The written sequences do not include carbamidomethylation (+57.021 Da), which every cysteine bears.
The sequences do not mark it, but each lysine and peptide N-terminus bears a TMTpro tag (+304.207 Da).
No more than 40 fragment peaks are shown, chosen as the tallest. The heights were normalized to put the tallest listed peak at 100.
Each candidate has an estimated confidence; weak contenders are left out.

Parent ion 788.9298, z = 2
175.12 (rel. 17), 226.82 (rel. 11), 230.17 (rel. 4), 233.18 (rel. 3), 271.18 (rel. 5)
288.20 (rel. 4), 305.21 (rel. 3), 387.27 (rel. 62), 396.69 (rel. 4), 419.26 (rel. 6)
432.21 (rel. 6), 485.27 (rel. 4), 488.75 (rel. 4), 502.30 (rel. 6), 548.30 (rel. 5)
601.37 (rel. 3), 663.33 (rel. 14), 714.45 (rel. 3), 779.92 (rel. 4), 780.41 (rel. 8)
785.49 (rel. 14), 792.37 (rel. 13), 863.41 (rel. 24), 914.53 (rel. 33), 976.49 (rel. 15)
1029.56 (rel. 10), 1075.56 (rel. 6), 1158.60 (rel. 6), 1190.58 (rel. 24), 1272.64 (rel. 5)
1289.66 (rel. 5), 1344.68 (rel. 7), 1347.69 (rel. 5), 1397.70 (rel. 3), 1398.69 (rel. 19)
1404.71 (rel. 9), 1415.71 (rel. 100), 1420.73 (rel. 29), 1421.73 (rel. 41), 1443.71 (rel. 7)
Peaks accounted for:
- 387.27: y3
- 914.53: y8
- 863.41: b5
- 1190.58: b8
- 175.12: y1
- 976.49: b6
- 785.49: y7
- 663.33: b3
- 792.37: b4
- 1029.56: y9
- 780.41: p-NH3²⁺
- 419.26: b1
- 1158.60: y10
- 1075.56: b7
- 502.30: y4
- 271.18: y2-NH3
- 1289.66: b9
- 548.30: b2
- 779.92: p-H2O²⁺
- 288.20: y2
- 485.27: y4-NH3
- 601.37: y5
- 305.21: cleaved tag
- 714.45: y6
Match: NEDEALVDVLR
Confidence in the match: confident
PTMs: only the fixed ones
Elemental formula: C61[13C]7H114N16[15N]2O24
Cleavages seen: 10 of 10
Protein match: Leucine dehydrogenase (Bd2028, Q6MLI1)
Protein positions: 56-66
Observed mass: 1575.845 Da
Residues whose order the peaks leave open: none

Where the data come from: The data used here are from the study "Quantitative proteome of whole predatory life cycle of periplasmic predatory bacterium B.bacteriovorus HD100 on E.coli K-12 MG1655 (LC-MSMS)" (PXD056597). The sample was prepared from Bdellovibrio bacteriovorus HD100. Digestion of the proteins employed trypsin. Instrument for these spectra: Orbitrap Fusion Lumos.